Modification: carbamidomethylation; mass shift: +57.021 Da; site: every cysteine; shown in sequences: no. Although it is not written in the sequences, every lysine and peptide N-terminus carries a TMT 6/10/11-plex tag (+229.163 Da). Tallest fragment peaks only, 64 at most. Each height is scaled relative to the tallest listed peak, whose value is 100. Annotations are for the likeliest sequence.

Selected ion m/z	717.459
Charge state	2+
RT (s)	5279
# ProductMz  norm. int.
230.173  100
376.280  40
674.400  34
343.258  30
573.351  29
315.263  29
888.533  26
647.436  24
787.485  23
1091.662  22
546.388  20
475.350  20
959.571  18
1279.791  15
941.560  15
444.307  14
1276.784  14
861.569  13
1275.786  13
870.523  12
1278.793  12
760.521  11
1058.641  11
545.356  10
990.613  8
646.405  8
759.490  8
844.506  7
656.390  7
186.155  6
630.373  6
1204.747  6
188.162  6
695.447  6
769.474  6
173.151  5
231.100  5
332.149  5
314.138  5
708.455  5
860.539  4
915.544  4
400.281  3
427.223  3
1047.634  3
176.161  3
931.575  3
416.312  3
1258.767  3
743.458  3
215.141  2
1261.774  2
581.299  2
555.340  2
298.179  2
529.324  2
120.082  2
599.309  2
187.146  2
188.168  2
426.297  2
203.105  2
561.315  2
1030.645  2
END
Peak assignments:
| m/z | ion |
|---|---|
| 230.17 | whole tag |
| 376.28 | y1 |
| 674.40 | b4 |
| 343.26 | b1 |
| 573.35 | b3 |
| 315.26 | a1 |
| 888.53 | b6 |
| 647.44 | y4 |
| 787.49 | b5 |
| 1091.66 | y8 |
| 546.39 | y3 |
| 475.35 | y2 |
| 959.57 | b7 |
| 941.56 | b7-H2O |
| 444.31 | b2 |
| 861.57 | y6 |
| 870.52 | b6-H2O |
| 760.52 | y5 |
| 1058.64 | b8 |
| 545.36 | a3 |
| 990.61 | y7 |
| 646.41 | a4 |
| 759.49 | a5 |
| 656.39 | b4-H2O |
| 769.47 | b5-H2O |
| 231.10 | int(TE) |
| 332.15 | int(TET) |
| 314.14 | int(TET-H2O) |
| 708.46 | precursor-H2O 2+ |
| 860.54 | a6 |
| 931.58 | a7 |
| 416.31 | a2 |
| 215.14 | int(TL) |
| 555.34 | b3-H2O |
| 187.15 | int(TL-CO) |
| 426.30 | b2-H2O |
| 203.11 | int(TE-CO) |
| 1030.65 | a8 |
Possible peptides:
1) ITETLTAVK	confident
PTMs: only the fixed ones | Molecular formula: C59[13C]8H118N12[15N]2O19 | Calculated monoisotopic mass: 1432.8907 Da | Intensity explained: 81% | Cleavages seen: 8 of 8 | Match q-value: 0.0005 | From protein: NADH-quinone oxidoreductase subunit C (nuoC, B8FRK5) | Observed mass: 1432.903 Da | Residues the ladder does not order: none

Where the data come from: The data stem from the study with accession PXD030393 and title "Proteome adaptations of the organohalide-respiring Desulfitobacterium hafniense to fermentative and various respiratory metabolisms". Sample organism: Desulfitobacterium hafniense DCB-2. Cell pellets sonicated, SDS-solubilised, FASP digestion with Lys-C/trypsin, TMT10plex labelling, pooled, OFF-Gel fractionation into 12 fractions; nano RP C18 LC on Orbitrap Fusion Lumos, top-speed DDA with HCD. Sample conditions: strain: DCB-2; material: cells; extract: OFF-Gel peptide fraction; fraction: 07. The protease used was trypsin. Acquired on Orbitrap Fusion Lumos with HCD.